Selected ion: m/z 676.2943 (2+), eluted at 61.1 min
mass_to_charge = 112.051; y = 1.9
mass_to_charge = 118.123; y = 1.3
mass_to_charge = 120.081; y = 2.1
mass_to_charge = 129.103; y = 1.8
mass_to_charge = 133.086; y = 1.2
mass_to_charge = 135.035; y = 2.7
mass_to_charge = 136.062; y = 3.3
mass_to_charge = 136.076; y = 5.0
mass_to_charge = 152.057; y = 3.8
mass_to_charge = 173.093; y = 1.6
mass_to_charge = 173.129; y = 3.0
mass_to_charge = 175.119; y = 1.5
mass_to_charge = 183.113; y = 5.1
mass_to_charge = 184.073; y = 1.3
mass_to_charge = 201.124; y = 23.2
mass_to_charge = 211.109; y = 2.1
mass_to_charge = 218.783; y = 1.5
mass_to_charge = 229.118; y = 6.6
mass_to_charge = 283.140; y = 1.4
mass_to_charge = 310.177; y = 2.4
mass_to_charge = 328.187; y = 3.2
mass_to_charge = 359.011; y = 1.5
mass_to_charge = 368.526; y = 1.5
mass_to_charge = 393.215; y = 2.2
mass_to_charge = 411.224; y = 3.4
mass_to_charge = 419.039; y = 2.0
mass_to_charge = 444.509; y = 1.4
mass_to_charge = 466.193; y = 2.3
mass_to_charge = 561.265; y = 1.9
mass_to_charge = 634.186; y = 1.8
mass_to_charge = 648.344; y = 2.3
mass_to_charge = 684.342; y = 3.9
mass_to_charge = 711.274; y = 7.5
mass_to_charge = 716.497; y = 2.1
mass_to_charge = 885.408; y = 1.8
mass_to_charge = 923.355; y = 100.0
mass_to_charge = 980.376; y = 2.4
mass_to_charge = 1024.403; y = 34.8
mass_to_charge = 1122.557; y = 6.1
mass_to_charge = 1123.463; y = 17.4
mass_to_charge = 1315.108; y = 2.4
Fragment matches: 175.12 (y1 +R), 466.19 (y4 +CMG), 711.27 (y6 +NM), 923.36 (y8 +PD), 1024.40 (y9 +T), 1123.46 (y10 +V), 229.12 (b2 +EV), 328.19 (b3 +V), 211.11 (b2-H2O), 310.18 (b3-H2O), 411.22 (b4-H2O), 201.12 (a2)
Putative peptide: EVVTPDNMCMGR, probability 0.99
Calculated monoisotopic mass: 1350.5730 Da
Precursor mass error: +0.8 ppm
Share of listed intensity explained: 74%
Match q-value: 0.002
Protein: Protein C-ets-1 (ETS1, P14921)
Protein positions: 229-240
Species: Homo sapiens
Measured neutral mass: 1350.574 Da
Order taken from the database: E1-V2, P5-D6, N7-M8, C9-G11

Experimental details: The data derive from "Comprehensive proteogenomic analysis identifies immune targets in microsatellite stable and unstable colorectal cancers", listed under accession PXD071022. This sample is of Homo sapiens origin. Sample conditions: material: primary tumor tissue (colon); clinical group: colorectal adenocarcinoma; extract: HLA class I peptides (W6/32 immunoprecipitation). Take into account that no protease digestion was applied to these peptides. The instrument in this experiment was Orbitrap Ascend.